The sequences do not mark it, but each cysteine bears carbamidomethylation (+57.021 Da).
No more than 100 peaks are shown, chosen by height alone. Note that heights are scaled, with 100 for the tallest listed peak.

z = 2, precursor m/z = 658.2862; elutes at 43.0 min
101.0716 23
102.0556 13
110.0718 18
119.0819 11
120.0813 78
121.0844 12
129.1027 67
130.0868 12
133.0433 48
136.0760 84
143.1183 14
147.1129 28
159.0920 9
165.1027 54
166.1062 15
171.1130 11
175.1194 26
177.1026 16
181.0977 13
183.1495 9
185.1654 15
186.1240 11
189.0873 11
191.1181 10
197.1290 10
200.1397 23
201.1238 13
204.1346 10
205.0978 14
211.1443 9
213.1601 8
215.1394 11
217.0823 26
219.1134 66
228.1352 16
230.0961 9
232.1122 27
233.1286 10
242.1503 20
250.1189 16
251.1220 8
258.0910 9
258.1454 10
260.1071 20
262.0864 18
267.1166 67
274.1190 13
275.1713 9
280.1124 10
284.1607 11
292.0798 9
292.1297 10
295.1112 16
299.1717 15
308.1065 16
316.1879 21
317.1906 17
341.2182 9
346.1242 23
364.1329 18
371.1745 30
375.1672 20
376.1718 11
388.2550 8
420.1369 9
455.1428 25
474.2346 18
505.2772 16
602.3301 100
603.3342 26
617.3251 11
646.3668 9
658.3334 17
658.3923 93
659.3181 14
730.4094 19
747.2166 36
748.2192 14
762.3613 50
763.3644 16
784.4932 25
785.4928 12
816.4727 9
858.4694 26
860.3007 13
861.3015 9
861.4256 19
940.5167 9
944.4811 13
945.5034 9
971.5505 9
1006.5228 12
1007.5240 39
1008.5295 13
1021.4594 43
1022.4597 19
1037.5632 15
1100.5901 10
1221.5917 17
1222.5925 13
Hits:
1. YMCVCPPNFK [0.99]
Formula: C58H86N14O15S3
Theoretical neutral mass: 1314.5559 Da
Error: +1.5 ppm
Intensity explained: 35%
Bonds covered: 6 of 9
Precursor neutral mass: 1314.558 Da
Order not shown by the fragments: Y1-M2, P7-F9
Labelled peaks:
120.0813  immonium F
121.0844  immonium F isotope
129.1027  y1-H2O
130.0868  y1-NH3
133.0433  immonium C(cam)
136.0760  immonium Y
147.1129  y1
267.1166  a2
295.1112  b2
420.1369  int. CVC
455.1428  b3
505.2772  y4
602.3301  y5
603.3342  y5 isotope
762.3613  y6
763.3644  y6 isotope
861.4256  y7
1021.4594  y8
1022.4597  y8 isotope

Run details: organism=Actinia fragacea. Conditions of this sample: extract: SDT buffer protein extract, trypsin digest. Digestion: trypsin. Which instrument and fragmentation? Q Exactive HF and HCD.